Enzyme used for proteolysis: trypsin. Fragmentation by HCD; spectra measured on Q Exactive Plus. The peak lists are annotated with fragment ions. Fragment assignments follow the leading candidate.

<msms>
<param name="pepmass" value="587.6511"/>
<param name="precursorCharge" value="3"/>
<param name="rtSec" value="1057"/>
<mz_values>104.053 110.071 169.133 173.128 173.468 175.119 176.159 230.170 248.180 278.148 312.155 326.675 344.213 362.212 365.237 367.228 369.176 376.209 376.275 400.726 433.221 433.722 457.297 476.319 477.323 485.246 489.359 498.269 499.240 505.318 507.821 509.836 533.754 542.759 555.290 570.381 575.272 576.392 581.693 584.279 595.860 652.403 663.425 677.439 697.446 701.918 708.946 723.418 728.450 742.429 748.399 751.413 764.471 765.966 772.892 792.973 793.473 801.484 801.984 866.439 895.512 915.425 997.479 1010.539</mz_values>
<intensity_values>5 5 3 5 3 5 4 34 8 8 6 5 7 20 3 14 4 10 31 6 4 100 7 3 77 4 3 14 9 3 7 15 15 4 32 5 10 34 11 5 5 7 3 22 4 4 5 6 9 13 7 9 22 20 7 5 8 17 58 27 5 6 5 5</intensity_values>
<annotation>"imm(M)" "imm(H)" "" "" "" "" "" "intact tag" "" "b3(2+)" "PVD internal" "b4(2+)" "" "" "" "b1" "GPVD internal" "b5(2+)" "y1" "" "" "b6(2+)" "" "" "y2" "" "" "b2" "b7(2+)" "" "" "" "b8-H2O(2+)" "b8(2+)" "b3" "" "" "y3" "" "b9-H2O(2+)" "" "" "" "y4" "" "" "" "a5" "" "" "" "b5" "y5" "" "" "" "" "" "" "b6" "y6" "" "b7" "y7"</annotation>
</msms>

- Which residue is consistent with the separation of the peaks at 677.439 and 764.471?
  gap=87.032; residue=serine (S); residue mass=87.032

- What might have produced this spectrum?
  1. [+229.1629]-HMGPVDMSTVTK[+229.1629], 99%

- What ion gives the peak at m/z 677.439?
  The signal at m/z 677.439 is annotated y4: the last 4 residues (TVTK), charge 1+.